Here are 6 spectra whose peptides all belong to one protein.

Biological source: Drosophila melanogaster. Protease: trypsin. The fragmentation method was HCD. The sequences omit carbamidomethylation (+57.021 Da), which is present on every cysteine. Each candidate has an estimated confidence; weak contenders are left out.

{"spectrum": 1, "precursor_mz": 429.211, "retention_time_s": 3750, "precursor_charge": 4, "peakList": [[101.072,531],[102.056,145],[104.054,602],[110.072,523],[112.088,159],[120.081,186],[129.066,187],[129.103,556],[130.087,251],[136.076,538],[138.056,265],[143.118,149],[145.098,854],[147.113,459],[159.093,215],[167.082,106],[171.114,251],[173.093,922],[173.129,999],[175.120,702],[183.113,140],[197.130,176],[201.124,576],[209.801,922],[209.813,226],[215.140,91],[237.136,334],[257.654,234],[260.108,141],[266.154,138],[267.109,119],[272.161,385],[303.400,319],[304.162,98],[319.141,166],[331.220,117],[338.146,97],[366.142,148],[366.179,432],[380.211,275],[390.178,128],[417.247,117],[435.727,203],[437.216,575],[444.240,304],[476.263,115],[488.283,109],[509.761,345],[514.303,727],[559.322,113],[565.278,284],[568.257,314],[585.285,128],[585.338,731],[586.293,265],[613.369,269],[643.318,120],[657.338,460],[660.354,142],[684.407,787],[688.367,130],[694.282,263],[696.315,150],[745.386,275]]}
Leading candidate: VHEAMQMQVEAERR 99%
Peak annotations:
175.12 → y1
104.05 → imm(M)
437.22 → b4
101.07 → imm(Q)
110.07 → imm(H)
366.18 → b3
509.76 → y8(2+)
237.14 → b2
568.26 → b5
444.24 → y7(2+)
565.28 → y9-NH3(2+)
380.21 → y6(2+)
435.73 → y7-NH3(2+)
112.09 → imm(R-NH3)
696.32 → b6
102.06 → imm(E)
266.15 → y4(2+)
643.32 → y5-NH3
331.22 → y2
338.15 → int(HEA)
Looks chimeric with: TAVAPIER/2 at m/z 428.75, with b2 173.09, b3 272.16, y2 304.16, y3 417.25, y4 514.30, y5 585.34, y6 684.41

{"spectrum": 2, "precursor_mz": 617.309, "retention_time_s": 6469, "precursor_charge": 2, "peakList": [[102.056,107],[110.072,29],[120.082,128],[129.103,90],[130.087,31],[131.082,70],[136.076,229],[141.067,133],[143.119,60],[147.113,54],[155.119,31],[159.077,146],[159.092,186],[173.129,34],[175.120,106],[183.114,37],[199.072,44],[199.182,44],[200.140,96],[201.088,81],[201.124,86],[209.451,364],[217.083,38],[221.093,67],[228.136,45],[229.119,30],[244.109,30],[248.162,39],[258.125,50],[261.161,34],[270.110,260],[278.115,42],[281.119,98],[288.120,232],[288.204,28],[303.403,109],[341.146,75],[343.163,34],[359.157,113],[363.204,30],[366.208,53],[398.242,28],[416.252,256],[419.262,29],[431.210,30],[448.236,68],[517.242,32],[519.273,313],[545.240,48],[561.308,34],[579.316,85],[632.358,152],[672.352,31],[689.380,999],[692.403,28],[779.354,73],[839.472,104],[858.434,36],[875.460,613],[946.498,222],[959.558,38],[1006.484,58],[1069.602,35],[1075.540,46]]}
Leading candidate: ASEAWGIACLR 99%
Peak annotations:
689.38 → y6
875.46 → y7
519.27 → y4
270.11 → b3-H2O
288.12 → b3
946.50 → y8
159.09 → imm(W)
632.36 → y5
159.08 → b2
141.07 → b2-H2O
359.16 → b4
102.06 → imm(E)
175.12 → y1
201.09 → int(EA)
341.15 → b4-H2O
131.08 → a2
448.24 → y3
258.13 → int(AW)
545.24 → b5
1075.54 → y9
199.07 → int(SE-H2O)
217.08 → int(SE)
858.43 → y7-NH3
517.24 → a5
672.35 → y6-NH3
244.11 → int(WG)
431.21 → y3-NH3
288.20 → y2

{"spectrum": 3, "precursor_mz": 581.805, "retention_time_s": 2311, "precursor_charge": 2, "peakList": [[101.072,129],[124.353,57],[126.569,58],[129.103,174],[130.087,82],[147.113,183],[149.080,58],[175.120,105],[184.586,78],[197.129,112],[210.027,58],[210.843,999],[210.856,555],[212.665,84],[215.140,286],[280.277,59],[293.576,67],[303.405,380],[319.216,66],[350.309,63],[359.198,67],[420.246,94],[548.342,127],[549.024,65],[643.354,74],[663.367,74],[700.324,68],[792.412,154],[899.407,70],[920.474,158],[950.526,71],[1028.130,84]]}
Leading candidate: ELQEDKSSVK 99%
Peak annotations:
215.14 → a2
147.11 → y1
129.10 → y1-H2O
920.47 → y8
792.41 → y7
101.07 → imm(Q)
548.34 → y5
420.25 → y4
130.09 → y1-NH3
663.37 → y6
899.41 → b8-H2O

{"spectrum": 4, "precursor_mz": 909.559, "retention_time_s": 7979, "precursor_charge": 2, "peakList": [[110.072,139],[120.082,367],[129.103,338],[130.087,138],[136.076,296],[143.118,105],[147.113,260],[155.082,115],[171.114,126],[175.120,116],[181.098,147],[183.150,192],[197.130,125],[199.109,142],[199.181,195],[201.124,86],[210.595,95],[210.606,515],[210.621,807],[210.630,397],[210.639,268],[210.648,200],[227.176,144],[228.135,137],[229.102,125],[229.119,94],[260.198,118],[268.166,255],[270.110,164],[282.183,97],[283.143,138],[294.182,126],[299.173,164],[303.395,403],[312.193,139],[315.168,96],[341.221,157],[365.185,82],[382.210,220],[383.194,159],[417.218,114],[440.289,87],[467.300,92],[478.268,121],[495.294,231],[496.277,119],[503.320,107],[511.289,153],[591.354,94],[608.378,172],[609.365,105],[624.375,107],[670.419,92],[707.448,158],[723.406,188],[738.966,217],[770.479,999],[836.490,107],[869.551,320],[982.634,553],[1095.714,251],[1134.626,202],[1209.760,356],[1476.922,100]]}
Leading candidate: ILDPGLNILVPVADKIK 99%
Peak annotations:
770.48 → y7
982.63 → y9
1209.76 → y11
129.10 → y1-H2O
869.55 → y8
147.11 → y1
268.17 → int(PGL)
1095.71 → y10
495.29 → int(PGLNI)
382.21 → int(PGLN)
738.97 → y14(2+)
199.18 → a2
723.41 → b7
608.38 → int(PGLNIL)
270.11 → int(DPG)
383.19 → int(LDPG)
341.22 → int(LNI)
511.29 → int(PVADK)
227.18 → b2
130.09 → y1-NH3
478.27 → b5-H2O
496.28 → b5
260.20 → y2
503.32 → y4
836.49 → b8
624.38 → int(PVADKI)
609.37 → b6
1476.92 → y14
315.17 → int(ADK)
591.35 → b6-H2O
440.29 → int(NILV)

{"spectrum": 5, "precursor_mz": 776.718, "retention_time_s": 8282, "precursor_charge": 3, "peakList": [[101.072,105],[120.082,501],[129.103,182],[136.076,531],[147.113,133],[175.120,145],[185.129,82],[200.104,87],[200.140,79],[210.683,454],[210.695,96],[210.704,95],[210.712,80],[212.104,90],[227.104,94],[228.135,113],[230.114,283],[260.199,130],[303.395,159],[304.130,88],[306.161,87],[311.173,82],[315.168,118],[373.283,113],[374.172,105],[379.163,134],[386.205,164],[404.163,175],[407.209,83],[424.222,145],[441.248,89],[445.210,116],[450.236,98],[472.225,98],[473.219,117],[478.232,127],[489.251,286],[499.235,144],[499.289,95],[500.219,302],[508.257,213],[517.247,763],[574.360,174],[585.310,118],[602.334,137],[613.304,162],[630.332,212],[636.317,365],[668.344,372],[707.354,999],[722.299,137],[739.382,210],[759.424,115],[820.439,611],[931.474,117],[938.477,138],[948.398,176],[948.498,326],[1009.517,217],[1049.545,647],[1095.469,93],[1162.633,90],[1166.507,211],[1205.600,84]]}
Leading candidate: ASYGVEDPEFAITQLAQTTMR 99%
Peak annotations:
707.35 → y6
1049.55 → y9
820.44 → y7
136.08 → imm(Y)
120.08 → imm(F)
636.32 → y5
948.50 → y8
508.26 → y4
1166.51 → b11
948.40 → b9
175.12 → y1
722.30 → b7
379.16 → b4
478.23 → b5
931.47 → y8-NH3
445.21 → int(PEFA)
101.07 → imm(Q)
374.17 → int(PEF)
450.24 → a5
227.10 → int(PE)
1095.47 → b10
1162.63 → y10
441.25 → int(QLAQ)
304.13 → b3-H2O
200.10 → int(AQ)
306.16 → y2
407.21 → y3
185.13 → int(AI)
Looks chimeric with: AGTVWVNTYNVLAAQAPFGGYK/3 at m/z 776.40, with y1 147.11, b3 230.11, y4 424.22, y6 668.34, y7 739.38, y9 938.48, y10 1009.52, b11 1205.60

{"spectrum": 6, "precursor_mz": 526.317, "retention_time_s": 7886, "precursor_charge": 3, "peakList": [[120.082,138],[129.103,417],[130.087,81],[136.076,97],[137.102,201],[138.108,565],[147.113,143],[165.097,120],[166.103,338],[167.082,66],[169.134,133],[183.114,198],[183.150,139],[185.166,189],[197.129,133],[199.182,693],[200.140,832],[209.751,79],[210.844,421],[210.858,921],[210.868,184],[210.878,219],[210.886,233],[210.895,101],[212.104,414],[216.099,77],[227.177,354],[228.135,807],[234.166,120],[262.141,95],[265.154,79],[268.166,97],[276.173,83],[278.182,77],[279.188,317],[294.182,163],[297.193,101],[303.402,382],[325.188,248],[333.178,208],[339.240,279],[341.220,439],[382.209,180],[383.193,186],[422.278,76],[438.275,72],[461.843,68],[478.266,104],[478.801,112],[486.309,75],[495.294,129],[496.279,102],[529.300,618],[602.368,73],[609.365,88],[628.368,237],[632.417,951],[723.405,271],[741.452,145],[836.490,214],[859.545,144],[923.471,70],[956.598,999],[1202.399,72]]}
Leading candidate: ILDPGLNILVPVADK 99%
Peak annotations:
199.18 → a2
529.30 → y5
341.22 → int(LNI)
129.10 → y1-H2O
227.18 → b2
723.41 → b7
628.37 → y6
836.49 → b8
333.18 → y3
383.19 → int(LDPG)
382.21 → int(PGLN)
741.45 → y7
147.11 → y1
495.29 → int(PGLNI)
478.27 → b5-H2O
496.28 → b5
268.17 → int(PGL)
262.14 → y2
609.37 → b6
130.09 → y1-NH3
265.15 → y5(2+)

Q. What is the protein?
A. SD03319p (Stoml2, Q8T3K9).

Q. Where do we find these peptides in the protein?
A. ILDPGLNILVPVADK (66-80), ILDPGLNILVPVADKIK (66-82), ASYGVEDPEFAITQLAQTTMR (123-143), ASEAWGIACLR (172-182), VHEAMQMQVEAERR (194-207), ELQEDKSSVK (356-365).

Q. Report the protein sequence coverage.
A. Covered residues: 73/369 (20%).